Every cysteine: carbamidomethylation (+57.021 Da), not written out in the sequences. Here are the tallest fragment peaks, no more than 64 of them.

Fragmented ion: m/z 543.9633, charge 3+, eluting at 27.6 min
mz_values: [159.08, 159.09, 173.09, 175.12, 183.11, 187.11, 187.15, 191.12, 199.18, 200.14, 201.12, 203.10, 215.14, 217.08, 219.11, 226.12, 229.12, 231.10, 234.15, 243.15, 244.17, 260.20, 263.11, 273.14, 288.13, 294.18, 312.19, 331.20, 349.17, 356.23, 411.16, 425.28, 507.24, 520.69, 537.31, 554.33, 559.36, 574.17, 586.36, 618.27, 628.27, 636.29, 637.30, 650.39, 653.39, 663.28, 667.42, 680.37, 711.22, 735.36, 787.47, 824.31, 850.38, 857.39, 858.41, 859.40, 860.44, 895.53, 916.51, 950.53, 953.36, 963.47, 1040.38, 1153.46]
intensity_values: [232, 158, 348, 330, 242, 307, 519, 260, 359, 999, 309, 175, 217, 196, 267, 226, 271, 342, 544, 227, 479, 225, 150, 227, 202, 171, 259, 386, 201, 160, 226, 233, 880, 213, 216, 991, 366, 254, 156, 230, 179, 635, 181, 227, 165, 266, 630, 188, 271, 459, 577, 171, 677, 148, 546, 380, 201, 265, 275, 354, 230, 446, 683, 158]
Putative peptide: NKPTLILDVEGTDSK
Confidence in the match: firm, 99%
Modified residues: none
Elemental formula: C70H120N18O26
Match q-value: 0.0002
Neutral mass: 1628.868 Da
Order not fixed by the main ion series: N1-K2, P3-L5, G11-T12, S14-K15
Peak annotations: 234.15 = y2+, 349.17 = y3+, 507.24 = y5+, 636.29 = y6+, 735.36 = y7+, 850.38 = y8+, 963.47 = y9+, 243.15 = b2+, 554.33 = b5+, 667.42 = b6+, 895.53 = b8+, 618.27 = y6-H2O+, 226.12 = b2-NH3+, 650.39 = b6-NH3+, 294.18 = int PTL-H2O, 312.19 = int PTL

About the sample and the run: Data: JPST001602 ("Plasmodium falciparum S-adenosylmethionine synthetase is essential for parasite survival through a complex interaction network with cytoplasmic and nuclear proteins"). Recorded for this sample: organism: Plasmodium falciparum; strain: NF54; extract: streptavidin pull-down of biotinylated proteins; method: nanoLC-MS/MS Orbitrap Exploris 480 DDA positive mode. The protease here was trypsin. Fragmentation method: HCD.